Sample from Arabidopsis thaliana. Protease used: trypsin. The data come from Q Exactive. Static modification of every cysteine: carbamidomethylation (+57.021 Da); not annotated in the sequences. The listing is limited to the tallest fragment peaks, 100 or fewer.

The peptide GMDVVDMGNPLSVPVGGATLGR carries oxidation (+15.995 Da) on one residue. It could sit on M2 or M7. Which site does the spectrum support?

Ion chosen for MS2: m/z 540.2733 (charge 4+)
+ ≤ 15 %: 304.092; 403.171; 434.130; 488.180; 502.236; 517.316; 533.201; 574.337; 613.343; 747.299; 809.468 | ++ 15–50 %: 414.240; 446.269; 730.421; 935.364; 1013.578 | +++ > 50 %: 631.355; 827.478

With the modification at M7, the peptide reads GMDVVDM[Oxidation]GNPLSVPVGGATLGR. Supporting ion data: b3+ at 304.092, b4+ at 403.171 and b5+ at 502.236. Fit: M7, not M2.

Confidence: 95%
Annotation: 631.36 y7+ | 827.48 y9+ | 730.42 y8+ | 446.27 y4+ | 935.36 b9+ | 1013.58 y11+ | 414.24 y9++ | 304.09 b3+ | 574.34 y6+ | 809.47 y9-H2O+ | 613.34 y7-H2O+ | 403.17 b4+ | 517.32 y5+ | 502.24 b5+